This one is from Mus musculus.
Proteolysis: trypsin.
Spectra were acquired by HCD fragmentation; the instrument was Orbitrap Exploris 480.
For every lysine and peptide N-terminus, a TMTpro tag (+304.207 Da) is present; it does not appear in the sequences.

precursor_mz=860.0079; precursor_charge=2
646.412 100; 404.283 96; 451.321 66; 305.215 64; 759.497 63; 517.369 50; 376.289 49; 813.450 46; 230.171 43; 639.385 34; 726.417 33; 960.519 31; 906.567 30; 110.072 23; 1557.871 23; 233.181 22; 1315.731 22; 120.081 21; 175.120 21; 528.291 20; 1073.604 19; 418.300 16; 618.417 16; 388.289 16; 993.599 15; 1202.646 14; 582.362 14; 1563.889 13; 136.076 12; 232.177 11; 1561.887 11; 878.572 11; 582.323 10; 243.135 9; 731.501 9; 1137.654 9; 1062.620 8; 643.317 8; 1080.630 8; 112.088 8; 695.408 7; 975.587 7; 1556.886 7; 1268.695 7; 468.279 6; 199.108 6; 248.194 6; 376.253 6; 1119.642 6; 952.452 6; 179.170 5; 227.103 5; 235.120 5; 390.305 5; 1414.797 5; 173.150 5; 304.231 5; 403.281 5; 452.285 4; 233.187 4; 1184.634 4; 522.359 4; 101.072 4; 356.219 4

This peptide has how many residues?
Its length is 10 residues.

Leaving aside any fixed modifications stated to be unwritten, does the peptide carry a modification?
No, none to report.

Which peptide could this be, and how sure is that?
VLELFSSGMK, 99%

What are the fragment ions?
imm. F (120.081) | int(LE) (243.135) | whole tag (305.215) | int(LEL) (356.219) | a1 (376.289) | b1 (404.283) | y1 (451.321) | b2 (517.369) | y2 (582.362) | a3 (618.417) | y3 (639.385) | b3 (646.412) | y4 (726.417) | a4 (731.501) | b4 (759.497) | y5 (813.450) | a5 (878.572) | b5 (906.567) | y6 (960.519) | b6-H2O (975.587) | b6 (993.599) | b7-H2O (1062.620) | y7 (1073.604) | b7 (1080.630) | b8-H2O (1119.642) | b8 (1137.654) | y8-H2O (1184.634) | y8 (1202.646) | b9 (1268.695) | y9 (1315.731)

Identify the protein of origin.
N-acetyltransferase family 8 member 2 (Nat8f2, Q8CHQ9), residues 17 to 26.

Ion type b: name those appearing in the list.
b1, b2, b3, b4, b5, b6, b7, b8 and b9.